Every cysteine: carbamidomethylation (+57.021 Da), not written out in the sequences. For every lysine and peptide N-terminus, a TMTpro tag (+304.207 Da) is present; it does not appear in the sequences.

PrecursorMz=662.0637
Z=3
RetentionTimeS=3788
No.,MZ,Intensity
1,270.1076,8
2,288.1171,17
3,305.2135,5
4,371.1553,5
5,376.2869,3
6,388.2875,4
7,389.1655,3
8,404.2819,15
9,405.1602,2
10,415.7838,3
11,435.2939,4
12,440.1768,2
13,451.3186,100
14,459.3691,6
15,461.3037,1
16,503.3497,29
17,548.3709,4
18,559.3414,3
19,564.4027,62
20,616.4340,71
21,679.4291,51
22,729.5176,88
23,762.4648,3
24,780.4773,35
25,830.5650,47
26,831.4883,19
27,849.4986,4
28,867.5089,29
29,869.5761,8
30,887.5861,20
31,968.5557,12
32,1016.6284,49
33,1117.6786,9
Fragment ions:
451.32	y1
564.40	y2
679.43	y3
780.48	y4
867.51	y5
968.56	y6
404.28	b1
503.35	b2
616.43	b3
729.52	b4
830.57	b5
887.59	b6
1016.63	b7
1117.68	b8
762.46	y4-H2O
849.50	y5-H2O
869.58	b6-H2O
376.29	a1
270.11	int TGE-H2O
288.12	int TGE
389.17	int TGET
405.16	int TSTD
305.21	intact tag
ID: VVLLTGETSTDLK - 99%
PTMs: only the fixed ones | Molecular formula: C76[13C]14H156N16[15N]4O28 | Precursor mass error: -2.8 ppm | Cleavages seen: 12 of 12 | Source protein: U5 small nuclear ribonucleoprotein 200 kDa helicase (SNRNP200, O75643) | Position in protein: 1405-1417 | Protein's organism: Homo sapiens | Residues whose order the peaks leave open: none

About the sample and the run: Organism: Homo sapiens. Proteins were proteolysed with trypsin. Measured on Q Exactive.